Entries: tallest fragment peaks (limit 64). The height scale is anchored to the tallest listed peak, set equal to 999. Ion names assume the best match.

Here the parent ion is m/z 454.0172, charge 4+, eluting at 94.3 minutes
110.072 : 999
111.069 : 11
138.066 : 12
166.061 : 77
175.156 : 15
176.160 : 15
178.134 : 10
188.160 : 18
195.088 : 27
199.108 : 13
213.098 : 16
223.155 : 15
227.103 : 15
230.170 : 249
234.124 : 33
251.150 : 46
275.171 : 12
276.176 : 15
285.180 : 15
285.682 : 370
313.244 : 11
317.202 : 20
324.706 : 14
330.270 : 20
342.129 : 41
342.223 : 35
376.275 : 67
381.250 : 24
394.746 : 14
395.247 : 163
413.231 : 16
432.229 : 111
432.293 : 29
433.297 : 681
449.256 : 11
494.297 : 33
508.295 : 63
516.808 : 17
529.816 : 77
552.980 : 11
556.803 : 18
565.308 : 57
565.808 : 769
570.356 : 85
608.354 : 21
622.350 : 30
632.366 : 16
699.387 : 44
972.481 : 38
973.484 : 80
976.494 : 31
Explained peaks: 376.28: y1; 433.30: y2; 570.36: y3; 285.68: y3^2; 342.22: y4^2; 317.20: b1; 432.23: b2; 395.25: b3^2; 508.30: b5^2; 565.81: b6^2; 622.35: b7^2; 556.80: b6-18^2; 195.09: int(HG); 199.11: int(PE-28); 223.16: int(IH-28); 227.10: int(PE); 251.15: int(IH); 342.13: int(PED); 699.39: int(DK(+229.16)PE); 110.07: Imm-H; 230.17: intact tag
Leading candidate: (+229.16)-SDK(+229.16)PEDIHGK(+229.16) (confidence 99%)
Modifications: a TMT 6/10/11-plex tag on the N-terminus, a TMT 6/10/11-plex tag on K3 and a TMT 6/10/11-plex tag on K10; Molecular formula: C71[13C]12H136N17[15N]3O24; Precursor mass error: +2.6 ppm; Backbone bonds with an ion: 8 of 9; Residues whose order the peaks leave open: P4-E5

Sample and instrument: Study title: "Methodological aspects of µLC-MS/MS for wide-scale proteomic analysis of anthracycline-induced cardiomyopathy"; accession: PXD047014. organism=Oryctolagus cuniculus. The sample: strain: New Zealand White; material: left ventricular myocardium; tmt channels: daunorubicin-treated and saline control, 3 animals each. Peptides were produced with trypsin as the protease. For these measurements the instrument was Q Exactive and fragmentation was done by HCD.